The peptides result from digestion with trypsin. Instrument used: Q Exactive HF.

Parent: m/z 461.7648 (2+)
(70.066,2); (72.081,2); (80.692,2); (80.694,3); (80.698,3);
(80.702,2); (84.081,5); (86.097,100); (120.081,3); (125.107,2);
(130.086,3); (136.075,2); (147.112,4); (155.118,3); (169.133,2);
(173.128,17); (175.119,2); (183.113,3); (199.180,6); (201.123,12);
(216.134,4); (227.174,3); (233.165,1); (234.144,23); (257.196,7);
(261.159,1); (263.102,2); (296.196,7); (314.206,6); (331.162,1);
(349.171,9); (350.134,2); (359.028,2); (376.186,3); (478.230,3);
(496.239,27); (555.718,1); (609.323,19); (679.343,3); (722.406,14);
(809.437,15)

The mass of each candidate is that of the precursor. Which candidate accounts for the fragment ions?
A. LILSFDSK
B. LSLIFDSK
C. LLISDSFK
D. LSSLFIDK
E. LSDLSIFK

Best fit: B

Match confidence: almost certain, 99%
Identified fragments: 86.097 (immonium L/I), 496.239 (y4), 234.144 (y2), 609.323 (y5), 173.128 (a2), 809.437 (y7), 722.406 (y6), 201.123 (b2), 349.171 (y3), 296.196 (b3-H2O), 199.180 (LI-CO internal), 314.206 (b3), 84.081 (immonium K-NH3), 147.112 (y1), 216.134 (y2-H2O), 376.186 (IFD internal), 120.081 (immonium F), 227.174 (LI internal), 183.113 (b2-H2O), 478.230 (y4-H2O), 130.086 (y1-NH3), 350.134 (FDS internal), 263.102 (FD internal), 261.159 (IF internal), 233.165 (IF-CO internal), 331.162 (y3-H2O)